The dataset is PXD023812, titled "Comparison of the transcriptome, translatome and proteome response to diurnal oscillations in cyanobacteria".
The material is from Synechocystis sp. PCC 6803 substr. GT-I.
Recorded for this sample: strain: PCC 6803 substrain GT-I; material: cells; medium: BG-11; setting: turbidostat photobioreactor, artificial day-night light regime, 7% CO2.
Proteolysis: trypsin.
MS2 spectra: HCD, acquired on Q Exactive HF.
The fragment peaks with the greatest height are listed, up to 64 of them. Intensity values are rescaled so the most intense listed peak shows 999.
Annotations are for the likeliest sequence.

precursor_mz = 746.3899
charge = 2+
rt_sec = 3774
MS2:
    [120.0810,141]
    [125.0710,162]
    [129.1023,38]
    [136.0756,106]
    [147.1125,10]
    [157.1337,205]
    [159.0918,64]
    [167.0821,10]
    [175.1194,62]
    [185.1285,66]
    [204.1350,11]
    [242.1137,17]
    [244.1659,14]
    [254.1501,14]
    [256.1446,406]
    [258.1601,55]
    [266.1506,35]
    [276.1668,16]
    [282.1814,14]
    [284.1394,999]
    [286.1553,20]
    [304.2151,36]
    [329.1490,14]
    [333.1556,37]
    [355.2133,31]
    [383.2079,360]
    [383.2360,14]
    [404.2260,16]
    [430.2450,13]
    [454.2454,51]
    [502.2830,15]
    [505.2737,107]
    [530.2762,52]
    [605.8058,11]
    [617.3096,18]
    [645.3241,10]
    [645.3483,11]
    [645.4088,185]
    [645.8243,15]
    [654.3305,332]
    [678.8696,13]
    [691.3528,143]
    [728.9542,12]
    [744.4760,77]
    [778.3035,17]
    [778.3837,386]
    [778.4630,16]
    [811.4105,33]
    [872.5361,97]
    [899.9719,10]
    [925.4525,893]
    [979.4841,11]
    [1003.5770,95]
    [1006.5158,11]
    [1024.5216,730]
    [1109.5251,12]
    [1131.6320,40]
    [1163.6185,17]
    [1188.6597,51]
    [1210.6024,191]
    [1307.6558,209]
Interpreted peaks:
y1 175.12
y2 276.17
y3 404.23
y4 505.27
y5 691.35
y6 778.38
y7 925.45
y8 1024.52
y9 1210.60
y9^2+ 605.81
y10 1307.66
y10^2+ 654.33
b2 185.13
b3 282.18
y8-H2O 1006.52
y10-H2O^2+ 645.32
a2 157.13
internal PW-CO 256.14
internal WV-CO 258.16
internal PW 284.14
internal WV 286.16
internal PWV 383.21
internal PWVF 530.28
internal PWVFS 617.31
imm F 120.08
imm W 159.09
y10-H2O^2+ isotope 645.82
Top hit: AIPWVFSWTQTR
Estimated confidence: secure, 99%
Formula: C72H102N18O17 | Theoretical neutral mass: 1490.7670 Da | Cleavages seen: 10 of 11 | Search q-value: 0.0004 | Source protein: Phosphoenolpyruvate carboxylase (ppc, P74299) | Species: Synechocystis sp. | Neutral mass: 1490.765 Da | Order not shown by the fragments: A1-I2
Probably co-isolated: GVFGQMQVPFLIR (2+, m/z 746.41): y5 645.41, y6 744.48, y7 872.54, y8 1003.58, y9 1131.63, y10 1188.66